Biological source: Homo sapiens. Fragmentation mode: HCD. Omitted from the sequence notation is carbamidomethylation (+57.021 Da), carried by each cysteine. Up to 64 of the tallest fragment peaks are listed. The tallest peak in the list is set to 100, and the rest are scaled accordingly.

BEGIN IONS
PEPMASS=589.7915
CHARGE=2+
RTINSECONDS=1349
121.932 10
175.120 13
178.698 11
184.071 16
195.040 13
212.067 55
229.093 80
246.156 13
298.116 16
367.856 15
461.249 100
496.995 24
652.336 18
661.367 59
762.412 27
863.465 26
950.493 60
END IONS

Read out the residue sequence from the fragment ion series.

The precursor m/z of 589.7915 at charge 2+ translates to a neutral mass of 1177.568 Da.

y ions read from the C-terminal end; the starting point is water plus a proton (19.018):
y1 175.120: +156.102 = R
y2 246.156: +71.036 = A
y4 461.249: +215.093 = a gap (could be N + T, or Q + S, in either order)
y6 661.367: +200.118 = a gap (could be L/I + S, or T + V, in either order)
y7 762.412: +101.045 = T
y8 863.465: +101.053 = T
y9 950.493: +87.028 = S
Gap between the last y ion and the whole peptide (MH+): 228.08 = a gap (could be M + P, or N + N, in either order)

That gives <228.08>STT<200.118><215.093>AR; these steps do not settle the rest.

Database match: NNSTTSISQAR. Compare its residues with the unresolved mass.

NN weighs 228.086, for the gap of 228.08.
SI weighs 200.116, for the gap of 200.118.
SQ weighs 215.091, for the gap of 215.093.
Its calculated mass is 1177.569 Da, and the precursor gives 1177.568.

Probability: 0.99
What each peak is: 175.120 y1, 212.067 b2-NH3, 229.093 b2, 246.156 y2, 298.116 b3-H2O, 461.249 y4, 661.367 y6, 762.412 y7, 863.465 y8, 950.493 y9